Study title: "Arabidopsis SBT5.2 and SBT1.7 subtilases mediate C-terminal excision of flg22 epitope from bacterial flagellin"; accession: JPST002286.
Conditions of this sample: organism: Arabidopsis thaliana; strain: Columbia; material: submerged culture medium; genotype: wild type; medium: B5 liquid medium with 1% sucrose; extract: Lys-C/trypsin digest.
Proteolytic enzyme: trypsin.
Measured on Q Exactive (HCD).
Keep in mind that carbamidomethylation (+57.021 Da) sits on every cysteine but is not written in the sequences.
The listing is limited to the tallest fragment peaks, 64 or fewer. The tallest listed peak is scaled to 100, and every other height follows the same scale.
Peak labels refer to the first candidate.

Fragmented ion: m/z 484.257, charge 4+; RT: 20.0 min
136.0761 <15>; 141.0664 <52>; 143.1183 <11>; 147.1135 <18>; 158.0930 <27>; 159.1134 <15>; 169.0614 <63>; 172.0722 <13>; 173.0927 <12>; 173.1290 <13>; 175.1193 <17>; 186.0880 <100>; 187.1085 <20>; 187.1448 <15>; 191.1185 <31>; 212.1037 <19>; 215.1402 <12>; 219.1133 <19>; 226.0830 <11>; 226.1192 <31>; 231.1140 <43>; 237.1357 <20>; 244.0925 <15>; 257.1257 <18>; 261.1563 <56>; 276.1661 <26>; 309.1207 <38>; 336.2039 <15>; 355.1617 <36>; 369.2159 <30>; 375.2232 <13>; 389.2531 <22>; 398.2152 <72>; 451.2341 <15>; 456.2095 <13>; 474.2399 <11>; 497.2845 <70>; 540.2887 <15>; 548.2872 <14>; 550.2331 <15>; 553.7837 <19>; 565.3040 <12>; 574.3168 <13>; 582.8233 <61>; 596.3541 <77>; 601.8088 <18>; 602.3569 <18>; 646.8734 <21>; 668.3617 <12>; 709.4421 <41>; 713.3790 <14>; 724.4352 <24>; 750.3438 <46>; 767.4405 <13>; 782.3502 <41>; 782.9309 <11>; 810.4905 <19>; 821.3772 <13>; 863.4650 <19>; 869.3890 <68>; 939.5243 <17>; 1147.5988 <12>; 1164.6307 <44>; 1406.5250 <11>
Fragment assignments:
ion	m/z
y1 +K	147.1135
y2 +N	261.1563
y3 +H	398.2152
y4 +V	497.2845
y5 +V	596.3541
y6 +L	709.4421
y7 +T	810.4905
y8 +E	939.5243
y10 +PQ	1164.6307
y10++	582.8233
y11++ +K	646.8734
b2 +AN	186.0880
b3 +A	257.1257
y10-NH3++	574.3168
b2-NH3	169.0614
a2	158.0930
int. NG	172.0722
int. TL-CO	187.1448
int. TL	215.1402
int. PQ	226.1192
int. VH	237.1357
int. VVH	336.2039
int. PQE	355.1617
int. PQET	456.2095
int. PQETLV	668.3617
Interpretation: ANANGDVKPQETLVVHNK
Estimated probability: 0.99
Also possible: n/a
Mods: none; Chemical formula: C82H136N26O28; Monoisotopic mass: 1933.0017 Da; Intensity explained: 51%; Backbone bonds with an ion: 12 of 17; Protein: Pathogenesis-related protein 1 (At2g19990, A0A178VRT6); Order not fixed by the main ion series: A1-N2, N4-V7, P9-Q10